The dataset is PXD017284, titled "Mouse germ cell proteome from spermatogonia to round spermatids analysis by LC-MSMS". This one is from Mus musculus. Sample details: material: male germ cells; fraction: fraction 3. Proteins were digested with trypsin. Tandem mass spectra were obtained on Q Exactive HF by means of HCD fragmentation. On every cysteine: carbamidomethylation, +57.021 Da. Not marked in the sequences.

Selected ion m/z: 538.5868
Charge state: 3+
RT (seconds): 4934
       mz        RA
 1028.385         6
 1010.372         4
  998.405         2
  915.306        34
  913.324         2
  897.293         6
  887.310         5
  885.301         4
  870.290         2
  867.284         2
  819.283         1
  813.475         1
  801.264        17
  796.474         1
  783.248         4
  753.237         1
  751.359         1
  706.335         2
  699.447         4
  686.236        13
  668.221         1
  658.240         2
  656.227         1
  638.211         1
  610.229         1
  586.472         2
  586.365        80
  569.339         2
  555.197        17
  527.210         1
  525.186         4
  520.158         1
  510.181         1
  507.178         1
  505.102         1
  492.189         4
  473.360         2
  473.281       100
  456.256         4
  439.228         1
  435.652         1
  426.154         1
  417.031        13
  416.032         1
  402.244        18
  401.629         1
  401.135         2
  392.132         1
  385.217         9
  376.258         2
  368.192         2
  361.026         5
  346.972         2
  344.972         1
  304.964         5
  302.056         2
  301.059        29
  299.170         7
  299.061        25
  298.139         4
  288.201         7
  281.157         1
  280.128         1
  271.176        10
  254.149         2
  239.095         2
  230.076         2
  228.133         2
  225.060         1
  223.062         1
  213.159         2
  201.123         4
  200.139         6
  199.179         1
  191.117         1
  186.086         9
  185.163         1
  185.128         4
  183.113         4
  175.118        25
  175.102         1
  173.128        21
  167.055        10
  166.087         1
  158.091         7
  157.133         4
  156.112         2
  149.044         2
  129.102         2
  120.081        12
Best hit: SLNSEMDNILANLR with an aluminium ion in place of three protons (+23.958 Da); the site is not settled
ID confidence: high
Lower-ranked matches: -
Taxon: Mus musculus
Fragment ions: y1 +R at 175.118, y2 +L at 288.201, y3 +N at 402.244, y4 +A at 473.281, y5 +L at 586.365, y6 +I at 699.447, b2 +SL at 201.123, b5 +NSE(al) at 555.197, b6 +M at 686.236, b7 +D at 801.264, b8 +N at 915.306, b9 +I at 1028.385, y1-NH3 at 158.091, y2-NH3 at 271.176, y3-NH3 at 385.217, y4-NH3 at 456.256, y5-NH3 at 569.339, b2-H2O at 183.113, b3-NH3 at 298.139, b6-H2O at 668.221, b7-H2O at 783.248, b8-H2O at 897.293, b9-H2O at 1010.372, a2 at 173.128, a6 at 658.240, a8 at 887.310, int. LA-CO at 157.133, int. LA at 185.128, int. AN at 186.086, int. LN-CO at 200.139, int. LN at 228.133, int. DN at 230.076, int. LAN at 299.170